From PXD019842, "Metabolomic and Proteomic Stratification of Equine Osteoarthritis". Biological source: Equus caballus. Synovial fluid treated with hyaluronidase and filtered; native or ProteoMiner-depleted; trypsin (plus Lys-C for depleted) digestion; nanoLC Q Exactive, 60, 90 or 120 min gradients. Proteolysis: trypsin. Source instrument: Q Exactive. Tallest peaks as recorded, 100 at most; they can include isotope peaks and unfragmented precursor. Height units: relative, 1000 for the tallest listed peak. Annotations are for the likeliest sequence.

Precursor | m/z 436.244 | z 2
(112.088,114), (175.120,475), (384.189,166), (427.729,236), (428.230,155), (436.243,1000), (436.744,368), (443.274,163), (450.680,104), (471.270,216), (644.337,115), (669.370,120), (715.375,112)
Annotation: y1 +R at 175.12; y6 at 644.34; y7 +A at 715.38; b5 at 471.27; y3-NH3 at 384.19; a5 at 443.27; parent-NH3++ at 427.73; parent++ at 436.24; Imm-R-NH3 at 112.09; parent-NH3++ isotope at 428.23; parent++ isotope at 436.74
First choice: RASGVPER
Confidence in the match: 0.99
Other candidates: none
Formula: C35H62N14O12 | Calculated mass: 870.4672 Da | Explained intensity: 93% | Bonds covered: 4 of 7 | From protein: Tubulin tyrosine ligase like 12 (TTLL12, F6WRP1) | Location: 52-59 | Observed mass: 870.473 Da | Residues whose order the peaks leave open: S3-V5, P6-E7